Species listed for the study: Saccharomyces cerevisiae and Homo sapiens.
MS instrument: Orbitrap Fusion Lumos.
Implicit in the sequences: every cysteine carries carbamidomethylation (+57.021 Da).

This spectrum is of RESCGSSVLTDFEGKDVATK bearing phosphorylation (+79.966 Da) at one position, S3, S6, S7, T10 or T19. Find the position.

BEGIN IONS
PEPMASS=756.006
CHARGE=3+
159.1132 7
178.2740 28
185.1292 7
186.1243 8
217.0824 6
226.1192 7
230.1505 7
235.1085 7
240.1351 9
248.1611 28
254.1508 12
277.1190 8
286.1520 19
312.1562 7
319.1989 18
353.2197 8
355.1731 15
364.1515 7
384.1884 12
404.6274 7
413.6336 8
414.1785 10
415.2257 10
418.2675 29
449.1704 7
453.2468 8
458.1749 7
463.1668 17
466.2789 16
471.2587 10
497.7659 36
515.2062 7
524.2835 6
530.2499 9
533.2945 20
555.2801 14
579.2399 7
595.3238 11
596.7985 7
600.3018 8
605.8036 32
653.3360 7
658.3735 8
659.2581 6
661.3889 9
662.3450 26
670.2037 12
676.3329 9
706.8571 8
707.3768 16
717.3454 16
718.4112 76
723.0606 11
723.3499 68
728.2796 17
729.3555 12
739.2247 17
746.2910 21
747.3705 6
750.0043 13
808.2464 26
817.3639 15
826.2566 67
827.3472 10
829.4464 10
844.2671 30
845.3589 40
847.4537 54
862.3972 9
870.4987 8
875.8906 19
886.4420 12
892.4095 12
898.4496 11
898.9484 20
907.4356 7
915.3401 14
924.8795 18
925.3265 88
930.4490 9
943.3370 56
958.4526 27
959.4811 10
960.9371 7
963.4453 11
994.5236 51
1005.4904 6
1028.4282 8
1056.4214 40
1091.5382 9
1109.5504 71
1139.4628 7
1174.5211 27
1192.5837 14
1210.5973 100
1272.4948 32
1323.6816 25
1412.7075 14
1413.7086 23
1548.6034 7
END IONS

The site turns out to be S3: RES[Phospho]CGSSVLTDFEGKDVATK. What is seen for b5 at 670.2037 and y17 2+ at 907.4356 fits S3 and does not fit S6. There is a fit between b5 at 670.2037 and y17 2+ at 907.4356 and S3, and none between b5 at 670.2037 and y17 2+ at 907.4356 and S7. With the modification on S3 there is a fit to b8 at 943.3370, b9 at 1056.4214 and y11 at 1210.5973; with it on T10 there is not.

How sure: very high
Matched peaks:
186.1243  GK internal
217.0824  TD internal
230.1505  y2-H2O
248.1611  y2
277.1190  FE internal
286.1520  b2
319.1989  y3
355.1731  b3-H3PO4
364.1515  TDF internal
413.6336  b7-H2O 2+
415.2257  y8-H2O 2+
418.2675  y4
449.1704  DFEG internal
463.1668  b8-H2O 2+
497.7659  y9 2+
515.2062  b4-H3PO4
530.2499  b10-H3PO4 2+
533.2945  y5
555.2801  y10 2+
579.2399  b10 2+
596.7985  y11-H2O 2+
605.8036  y11 2+
653.3360  y12-H2O 2+
659.2581  b6-H3PO4
661.3889  y6
662.3450  y12 2+
670.2037  b5
718.4112  y7
723.3499  precursor-H3PO4 3+
739.2247  b6-H2O
746.2910  b7-H3PO4
750.0043  precursor-H2O 3+
826.2566  b7-H2O
829.4464  y8-H2O
844.2671  b7
845.3589  b8-H3PO4
847.4537  y8
875.8906  b16-H3PO4 2+
907.4356  y17 2+
915.3401  a8
924.8795  b16 2+
925.3265  b8-H2O
943.3370  b8
958.4526  b9-H3PO4
960.9371  b18-H3PO4 2+
994.5236  y9
1028.4282  a9
1056.4214  b9
1091.5382  y10-H2O
1109.5504  y10
1139.4628  b10-H2O
1174.5211  b11-H3PO4
1192.5837  y11-H2O
1210.5973  y11
1272.4948  b11
1323.6816  y12
1548.6034  b13